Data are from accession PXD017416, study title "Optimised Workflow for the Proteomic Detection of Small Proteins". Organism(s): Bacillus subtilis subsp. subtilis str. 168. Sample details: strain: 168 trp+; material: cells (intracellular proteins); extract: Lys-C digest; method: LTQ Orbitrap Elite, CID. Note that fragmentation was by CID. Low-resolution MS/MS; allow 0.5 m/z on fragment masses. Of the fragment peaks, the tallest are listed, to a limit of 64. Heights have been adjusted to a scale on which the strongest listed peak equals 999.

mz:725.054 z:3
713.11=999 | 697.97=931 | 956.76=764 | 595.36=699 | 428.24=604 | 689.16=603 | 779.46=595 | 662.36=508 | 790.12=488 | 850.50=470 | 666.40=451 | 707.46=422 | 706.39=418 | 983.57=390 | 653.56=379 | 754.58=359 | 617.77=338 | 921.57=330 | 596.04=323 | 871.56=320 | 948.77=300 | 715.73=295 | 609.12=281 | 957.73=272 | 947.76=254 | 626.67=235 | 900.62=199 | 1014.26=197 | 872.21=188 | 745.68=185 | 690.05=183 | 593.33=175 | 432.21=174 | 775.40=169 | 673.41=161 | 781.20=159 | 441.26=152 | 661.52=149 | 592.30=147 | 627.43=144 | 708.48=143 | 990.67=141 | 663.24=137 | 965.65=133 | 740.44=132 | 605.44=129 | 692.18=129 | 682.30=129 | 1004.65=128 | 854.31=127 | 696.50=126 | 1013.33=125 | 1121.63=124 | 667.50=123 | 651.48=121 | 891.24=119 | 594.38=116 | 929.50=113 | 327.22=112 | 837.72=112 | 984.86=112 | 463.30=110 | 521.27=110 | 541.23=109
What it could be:
1. EVERIINEPTAAALAYGLDK (confidence 99%)
Chemical formula: C96H157N25O32; Cleavages seen: 10 of 19; Species: Bacillus subtilis; Cleavage: one end was not made by the enzyme; Residues whose order the peaks leave open: E1-I6, N7-E8, P9-A11, G17-L18
Ions assigned:
* 432.21 = y4
* 595.36 = y5
* 596.04 = y12++
* 653.56 = b12-H2O++
* 662.36 = b12++
* 666.40 = y6
* 667.50 = y6 isotope
* 697.97 = b13++
* 740.44 = b6
* 754.58 = b14++
* 779.46 = y7
* 790.12 = b15++
* 850.50 = y8
* 871.56 = b16++
* 921.57 = y9
* 956.76 = b18++
* 983.57 = b8
* 1014.26 = b19++